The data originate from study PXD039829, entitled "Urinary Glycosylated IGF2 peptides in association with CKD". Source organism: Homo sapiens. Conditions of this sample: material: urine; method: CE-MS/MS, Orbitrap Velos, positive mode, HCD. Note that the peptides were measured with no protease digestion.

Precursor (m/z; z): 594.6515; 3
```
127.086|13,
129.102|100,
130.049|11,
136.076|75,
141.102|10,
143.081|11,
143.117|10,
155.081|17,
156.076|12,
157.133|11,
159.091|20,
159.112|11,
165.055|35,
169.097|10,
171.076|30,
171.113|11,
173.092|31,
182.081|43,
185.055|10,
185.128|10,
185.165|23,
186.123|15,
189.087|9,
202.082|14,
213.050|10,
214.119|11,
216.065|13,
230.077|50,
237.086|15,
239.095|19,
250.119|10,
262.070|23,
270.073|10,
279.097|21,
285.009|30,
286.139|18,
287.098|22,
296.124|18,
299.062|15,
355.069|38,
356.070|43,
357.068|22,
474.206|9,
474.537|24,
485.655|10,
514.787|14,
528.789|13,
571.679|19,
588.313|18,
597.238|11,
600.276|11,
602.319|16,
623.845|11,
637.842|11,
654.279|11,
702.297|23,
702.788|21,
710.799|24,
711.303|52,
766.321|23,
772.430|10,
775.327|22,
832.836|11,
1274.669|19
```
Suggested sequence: VKELDRDTVFALVNY
Match confidence: highly likely, 90%
Calculated monoisotopic mass: 1780.9359 Da
Mass error: -1.8 ppm
Explained intensity: 16%
Backbone bonds with an ion: 5 of 14
Protein: Alpha-1-antitrypsin (SERPINA1, P01009)
Protein positions: 197-211
Neutral mass: 1780.933 Da
Order not shown by the fragments: V1-V9, L12-V13
Annotated peaks:
136.076 → Imm-Y
182.081 → y1
279.097 → y2-NH3
296.124 → y2
528.789 → b9++
602.319 → b10++
637.842 → b11++
1274.669 → b11